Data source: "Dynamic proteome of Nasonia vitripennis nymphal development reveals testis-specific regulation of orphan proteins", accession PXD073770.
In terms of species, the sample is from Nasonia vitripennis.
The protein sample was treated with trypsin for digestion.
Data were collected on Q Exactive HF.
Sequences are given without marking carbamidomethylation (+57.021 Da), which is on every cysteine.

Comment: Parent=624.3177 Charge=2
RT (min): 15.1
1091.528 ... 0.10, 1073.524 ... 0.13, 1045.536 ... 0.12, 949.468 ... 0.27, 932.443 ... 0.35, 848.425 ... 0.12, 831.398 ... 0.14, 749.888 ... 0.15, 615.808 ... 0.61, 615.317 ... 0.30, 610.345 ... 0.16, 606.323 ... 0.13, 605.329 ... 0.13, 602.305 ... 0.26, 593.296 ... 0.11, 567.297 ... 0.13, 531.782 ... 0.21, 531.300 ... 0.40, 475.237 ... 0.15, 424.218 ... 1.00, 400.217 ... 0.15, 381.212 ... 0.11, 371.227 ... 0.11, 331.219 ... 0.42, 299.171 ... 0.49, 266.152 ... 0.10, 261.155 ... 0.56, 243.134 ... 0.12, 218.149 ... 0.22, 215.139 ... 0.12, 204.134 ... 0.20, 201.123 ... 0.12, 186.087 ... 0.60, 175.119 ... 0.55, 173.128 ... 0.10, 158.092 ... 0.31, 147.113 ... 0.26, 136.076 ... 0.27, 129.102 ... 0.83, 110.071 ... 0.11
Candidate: NAITTTDAERR (99%)
PTMs: none; Chemical formula: C49H86N18O20; Theoretical neutral mass: 1246.6266 Da; Precursor error: -4.6 ppm; Explained intensity: 54%; Bonds covered: 8 of 10; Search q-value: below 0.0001; Precursor neutral mass: 1246.621 Da; Residues the ladder does not order: A8-E9
Fragment ions:
158.092: a2
175.119: y1
186.087: b2
215.139: internal-IT
299.171: b3
331.219: y2
400.217: b4
475.237: y8²⁺
531.300: y4
531.782: y9²⁺
567.297: y10²⁺
602.305: b6
615.317: precursor-H2O²⁺
615.808: precursor-NH3²⁺
831.398: y7-NH3
848.425: y7
932.443: y8-NH3
949.468: y8
1045.536: y9-NH3
1073.524: b10